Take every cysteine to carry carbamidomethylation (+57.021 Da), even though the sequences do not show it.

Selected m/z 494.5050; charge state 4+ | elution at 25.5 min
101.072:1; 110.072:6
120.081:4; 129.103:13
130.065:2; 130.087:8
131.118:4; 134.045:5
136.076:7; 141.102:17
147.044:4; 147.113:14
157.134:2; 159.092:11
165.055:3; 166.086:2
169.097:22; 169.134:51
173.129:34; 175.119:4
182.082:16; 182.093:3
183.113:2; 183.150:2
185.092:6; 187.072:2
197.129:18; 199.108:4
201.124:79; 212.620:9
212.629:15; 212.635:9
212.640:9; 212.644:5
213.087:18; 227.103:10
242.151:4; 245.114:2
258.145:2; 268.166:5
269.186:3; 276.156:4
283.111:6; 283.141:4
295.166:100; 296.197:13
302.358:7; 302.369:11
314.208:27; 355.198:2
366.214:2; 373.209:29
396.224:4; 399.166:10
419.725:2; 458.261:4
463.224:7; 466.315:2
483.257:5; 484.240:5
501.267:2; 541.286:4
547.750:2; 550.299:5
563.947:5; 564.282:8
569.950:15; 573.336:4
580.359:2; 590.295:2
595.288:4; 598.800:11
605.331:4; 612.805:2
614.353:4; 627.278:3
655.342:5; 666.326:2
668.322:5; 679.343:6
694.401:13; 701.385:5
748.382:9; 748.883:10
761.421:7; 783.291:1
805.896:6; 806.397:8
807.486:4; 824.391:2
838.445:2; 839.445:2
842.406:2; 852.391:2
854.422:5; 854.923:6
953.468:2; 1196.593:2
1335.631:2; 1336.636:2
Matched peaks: y3 = 373.209 | b2 = 169.097 | a2 = 141.102 | y14+++ = 569.950 | y1 = 147.113 | y1-H2O = 129.103 | y10++ = 598.800 | immonium W = 159.092 | y12++ isotope = 748.883 | internal PDW = 399.166 | y12++ = 748.382 | y1-NH3 = 130.087 | y13++ isotope = 806.397 | y14++ isotope = 854.923 | y13++ = 805.896 | immonium H = 110.072 | y6 = 701.385 | y11++ = 655.342 | y4-NH3 = 484.240 | y14++ = 854.422 | y4-H2O = 483.257 | b3 = 268.166 | y5 = 614.353 | y2 = 276.156 | y9++ = 541.286 | internal PVPDW = 595.288 | internal PDWID = 627.278 | y7++ = 419.725 | y10 = 1196.593 | y2-H2O = 258.145 | y3-H2O = 355.198 | y7 = 838.445 | b6 = 666.326 | y4 = 501.267 | y8 = 953.468 | immonium Q = 101.072
Candidates:
* APVPDWIDKDHSIQPEK, probability 99%
Modified residues: none
Chemical formula: C89H135N23O28
Calculated mass: 1973.9847 Da
Intensity explained: 30%
Cleavages seen: 15 of 16
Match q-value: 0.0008
Protein's organism: Legionella pneumophila
Stretches of unproven order: A1-P2

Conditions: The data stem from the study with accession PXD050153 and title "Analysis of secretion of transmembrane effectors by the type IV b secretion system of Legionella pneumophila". The origin of the sample is Legionella pneumophila. Digestion: trypsin. Instrument = Q Exactive; fragmentation = HCD.